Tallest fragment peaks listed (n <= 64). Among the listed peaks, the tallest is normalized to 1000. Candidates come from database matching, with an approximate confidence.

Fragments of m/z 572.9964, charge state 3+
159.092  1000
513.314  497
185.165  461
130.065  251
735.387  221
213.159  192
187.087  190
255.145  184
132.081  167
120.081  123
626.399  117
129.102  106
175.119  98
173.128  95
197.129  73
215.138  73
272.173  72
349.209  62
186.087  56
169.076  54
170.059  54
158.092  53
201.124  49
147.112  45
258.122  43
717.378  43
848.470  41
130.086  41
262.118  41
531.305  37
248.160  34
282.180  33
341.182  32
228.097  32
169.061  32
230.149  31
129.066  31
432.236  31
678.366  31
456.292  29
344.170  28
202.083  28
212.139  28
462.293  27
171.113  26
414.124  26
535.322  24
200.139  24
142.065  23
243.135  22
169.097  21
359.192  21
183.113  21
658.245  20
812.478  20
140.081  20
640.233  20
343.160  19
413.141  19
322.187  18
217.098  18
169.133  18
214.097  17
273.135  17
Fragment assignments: 147.112 y1 +K | 248.160 y2 +T | 349.209 y3 +T | 462.293 y4 +L | 678.366 y6 +SE | 735.387 y7 +G | 848.470 y8 +I | 213.159 b2 +VL | 129.102 y1-H2O | 130.086 y1-NH3 | 230.149 y2-H2O | 717.378 y7-H2O | 359.192 y7-H2O++ | 185.165 a2
Shortlist: {"VLITGSLGQIGSELTTK": "confident, 99%"}
Mass error: +0.3 ppm | Explained intensity: 25% | From protein: 3-beta hydroxysteroid dehydrogenase/isomerase family protein (BG04_3850, A0A0B6A6U8) | Protein's organism: Priestia megaterium | Neutral mass: 1715.967 Da

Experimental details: The origin of the sample is Priestia megaterium NBRC 15308 = ATCC 14581. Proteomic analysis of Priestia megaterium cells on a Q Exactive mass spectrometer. Sample details: strain: NBRC 15308 (ATCC 14581). Proteins were subjected to digestion with trypsin. Note that the instrument was Q Exactive.